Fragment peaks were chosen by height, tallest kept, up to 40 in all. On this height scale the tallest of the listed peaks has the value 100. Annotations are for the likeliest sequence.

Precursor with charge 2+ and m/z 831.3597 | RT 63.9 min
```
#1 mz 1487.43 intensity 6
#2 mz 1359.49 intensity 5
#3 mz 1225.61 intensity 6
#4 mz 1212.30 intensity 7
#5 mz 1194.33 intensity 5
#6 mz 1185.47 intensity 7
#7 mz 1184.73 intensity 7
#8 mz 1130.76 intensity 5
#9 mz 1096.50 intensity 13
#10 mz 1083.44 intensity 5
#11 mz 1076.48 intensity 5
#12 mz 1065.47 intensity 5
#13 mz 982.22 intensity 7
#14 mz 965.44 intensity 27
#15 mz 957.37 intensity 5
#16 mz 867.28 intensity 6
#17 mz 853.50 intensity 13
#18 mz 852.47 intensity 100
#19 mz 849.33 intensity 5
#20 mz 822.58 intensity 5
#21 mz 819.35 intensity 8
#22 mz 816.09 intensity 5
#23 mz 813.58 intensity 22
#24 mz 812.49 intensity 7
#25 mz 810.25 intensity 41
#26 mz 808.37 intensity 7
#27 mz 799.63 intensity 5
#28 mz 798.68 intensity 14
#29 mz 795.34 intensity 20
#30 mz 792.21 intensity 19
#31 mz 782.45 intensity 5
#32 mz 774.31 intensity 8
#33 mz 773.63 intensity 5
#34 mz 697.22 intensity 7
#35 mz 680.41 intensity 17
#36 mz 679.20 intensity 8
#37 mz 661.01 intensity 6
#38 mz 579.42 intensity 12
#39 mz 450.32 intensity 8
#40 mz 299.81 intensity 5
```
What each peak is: y3 at 450.32, y4 at 579.42, y5 at 680.41, y6 at 795.34, y7 at 852.47, y8 at 965.44, y9 at 1096.50, y10 at 1225.61, b6 at 697.22, b7 at 810.25, b8 at 867.28, b9 at 982.22, b10 at 1083.44, b11 at 1212.30, b12 at 1359.49, b6-H2O at 679.20, b7-H2O at 792.21, b8-H2O at 849.33, b10-H2O at 1065.47, b11-H2O at 1194.33, a7 at 782.45, y7 13C at 853.50
Match: SSFDEMIGDTEFQR (0.99)
PTMs: none | Molecular formula: C70H104N18O27S | Error: +0.6 ppm | Intensity explained: 72% | Backbone bonds with an ion: 9 of 13 | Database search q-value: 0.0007 | Precursor neutral mass: 1660.705 Da | Residues the ladder does not order: S1-D4, Q13-R14

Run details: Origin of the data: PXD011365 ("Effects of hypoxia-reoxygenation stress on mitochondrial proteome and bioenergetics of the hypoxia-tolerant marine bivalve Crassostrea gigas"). In terms of species, the sample is from Magallana gigas. Sample conditions: material: gill mitochondria. Protease: trypsin. How were the ions fragmented? By CID. Fragments were measured at unit resolution, so match them within 0.5 m/z.